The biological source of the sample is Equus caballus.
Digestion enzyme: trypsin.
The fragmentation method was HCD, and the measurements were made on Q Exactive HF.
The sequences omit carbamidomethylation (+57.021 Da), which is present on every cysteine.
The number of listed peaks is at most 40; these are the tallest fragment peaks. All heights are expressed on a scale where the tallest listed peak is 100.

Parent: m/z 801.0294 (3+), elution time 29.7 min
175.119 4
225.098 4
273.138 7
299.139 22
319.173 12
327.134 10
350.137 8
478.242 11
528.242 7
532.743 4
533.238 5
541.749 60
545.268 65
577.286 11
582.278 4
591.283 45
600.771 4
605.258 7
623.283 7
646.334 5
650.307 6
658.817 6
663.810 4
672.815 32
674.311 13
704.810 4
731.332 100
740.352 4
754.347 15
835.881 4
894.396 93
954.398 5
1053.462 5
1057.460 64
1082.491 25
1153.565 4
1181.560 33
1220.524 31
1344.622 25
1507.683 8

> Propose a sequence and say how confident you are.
{"KPDHPASSFDVYYYGEPEGSR": "firm"}

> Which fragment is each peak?
  175.119 y1
  273.138 y5²⁺
  299.139 YY-CO internal
  319.173 y3
  327.134 YY internal
  350.137 SFD internal
  478.242 b4
  528.242 y5-NH3
  532.743 b10-H2O²⁺
  533.238 b10-NH3²⁺
  541.749 b10²⁺
  545.268 y5
  582.278 b11-H2O²⁺
  591.283 b11²⁺
  605.258 PASSFD internal
  646.334 b6
  663.810 b12-H2O²⁺
  672.815 b12²⁺
  674.311 y6
  731.332 y7
  754.347 b13²⁺
  835.881 b14²⁺
  894.396 y8
  1057.460 y9
  1082.491 b10
  1153.565 a11
  1181.560 b11
  1220.524 y10
  1344.622 b12
  1507.683 b13

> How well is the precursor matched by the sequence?
Calculated m/z 801.0292 implies an error of +0.2 ppm.